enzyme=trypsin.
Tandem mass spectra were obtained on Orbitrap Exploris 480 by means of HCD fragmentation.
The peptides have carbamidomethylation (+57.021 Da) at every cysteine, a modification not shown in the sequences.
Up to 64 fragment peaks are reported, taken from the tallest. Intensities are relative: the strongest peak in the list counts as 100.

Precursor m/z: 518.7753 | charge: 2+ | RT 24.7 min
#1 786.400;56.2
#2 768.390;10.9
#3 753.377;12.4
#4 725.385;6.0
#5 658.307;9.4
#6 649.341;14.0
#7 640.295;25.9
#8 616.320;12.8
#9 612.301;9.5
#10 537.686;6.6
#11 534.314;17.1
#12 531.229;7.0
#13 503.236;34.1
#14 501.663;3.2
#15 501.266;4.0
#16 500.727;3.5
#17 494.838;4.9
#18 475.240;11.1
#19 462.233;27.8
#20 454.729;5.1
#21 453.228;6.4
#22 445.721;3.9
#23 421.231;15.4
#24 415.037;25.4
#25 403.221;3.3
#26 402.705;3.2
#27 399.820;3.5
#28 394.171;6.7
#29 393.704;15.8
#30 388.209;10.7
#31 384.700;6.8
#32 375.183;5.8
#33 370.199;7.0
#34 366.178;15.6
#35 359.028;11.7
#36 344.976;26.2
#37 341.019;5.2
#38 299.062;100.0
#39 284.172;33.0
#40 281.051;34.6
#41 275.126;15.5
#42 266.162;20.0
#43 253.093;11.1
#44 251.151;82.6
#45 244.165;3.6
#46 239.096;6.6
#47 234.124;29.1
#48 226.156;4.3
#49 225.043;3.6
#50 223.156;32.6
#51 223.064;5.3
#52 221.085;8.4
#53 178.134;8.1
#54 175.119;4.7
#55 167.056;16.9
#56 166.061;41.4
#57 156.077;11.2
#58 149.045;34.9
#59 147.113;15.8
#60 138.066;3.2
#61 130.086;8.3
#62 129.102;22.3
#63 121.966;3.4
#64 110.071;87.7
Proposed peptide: LHHDIHHK (almost certain, 99%)
Mods: none
Molecular formula: C46H69N17O11
Mass error: -0.2 ppm
Intensity explained: 56%
Backbone bonds with an ion: 7 of 7
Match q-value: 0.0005
Measured neutral mass: 1035.536 Da
Stretches of unproven order: none
Identified fragments: 110.071 is Imm-H | 251.151 is b(2) | 786.400 is y(6) | 503.236 is b(4) | 284.172 is y(2) | 223.156 is a(2) | 462.233 is y(7)^2+ | 129.102 is y(1)-H2O | 266.162 is y(2)-H2O | 534.314 is y(4) | 147.113 is y(1) | 393.704 is y(6)^2+ | 366.178 is int(HDI) | 275.126 is int(HH) | 421.231 is y(3) | 649.341 is y(5) | 616.320 is b(5) | 753.377 is b(6) | 475.240 is a(4) | 253.093 is int(HD) | 768.390 is y(6)-H2O | 388.209 is b(3) | 130.086 is y(1)-NH3 | 370.199 is b(3)-H2O | 384.700 is y(6)-H2O^2+ | 453.228 is y(7)-H2O^2+ | 725.385 is a(6) | 445.721 is b(7)^2+ | 403.221 is y(3)-H2O